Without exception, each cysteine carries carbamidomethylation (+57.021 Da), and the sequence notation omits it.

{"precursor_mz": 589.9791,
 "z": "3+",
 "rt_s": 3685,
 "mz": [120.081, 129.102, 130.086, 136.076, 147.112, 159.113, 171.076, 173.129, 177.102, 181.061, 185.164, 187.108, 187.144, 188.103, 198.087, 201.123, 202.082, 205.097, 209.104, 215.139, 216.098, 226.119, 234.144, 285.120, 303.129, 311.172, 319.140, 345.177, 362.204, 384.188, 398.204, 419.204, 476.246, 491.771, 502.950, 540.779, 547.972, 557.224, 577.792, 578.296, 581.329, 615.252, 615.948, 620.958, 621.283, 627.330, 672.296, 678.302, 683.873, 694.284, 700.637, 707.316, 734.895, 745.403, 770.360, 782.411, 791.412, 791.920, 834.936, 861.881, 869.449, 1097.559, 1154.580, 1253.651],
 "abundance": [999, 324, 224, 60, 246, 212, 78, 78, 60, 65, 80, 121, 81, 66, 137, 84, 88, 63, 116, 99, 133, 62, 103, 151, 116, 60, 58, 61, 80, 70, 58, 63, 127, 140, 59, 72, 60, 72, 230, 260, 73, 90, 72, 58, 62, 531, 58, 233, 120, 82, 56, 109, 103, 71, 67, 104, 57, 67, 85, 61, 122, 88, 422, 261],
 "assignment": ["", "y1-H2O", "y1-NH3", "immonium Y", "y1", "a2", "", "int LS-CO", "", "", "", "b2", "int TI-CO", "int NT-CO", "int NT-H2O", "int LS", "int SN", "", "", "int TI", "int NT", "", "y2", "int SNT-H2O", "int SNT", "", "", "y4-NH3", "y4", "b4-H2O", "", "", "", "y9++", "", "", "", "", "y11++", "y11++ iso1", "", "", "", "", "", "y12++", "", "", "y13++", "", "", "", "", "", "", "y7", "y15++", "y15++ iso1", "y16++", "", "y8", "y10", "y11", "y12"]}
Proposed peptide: VSNTIVGDLSYRTAGSK - near certain
Modified residues: none; Theoretical neutral mass: 1766.9163 Da; Error: -0.5 ppm; Cleavages seen: 12 of 16; Taxon: Trichoplusia ni; Observed mass: 1766.915 Da; Stretches of unproven order: N3-T4, Y11-T13, A14-G15

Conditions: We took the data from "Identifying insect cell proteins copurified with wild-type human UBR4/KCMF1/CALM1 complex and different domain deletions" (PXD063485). Material from Trichoplusia ni was analysed. enzyme=trypsin. Note that the data were acquired on Orbitrap Exploris 480 with HCD fragmentation.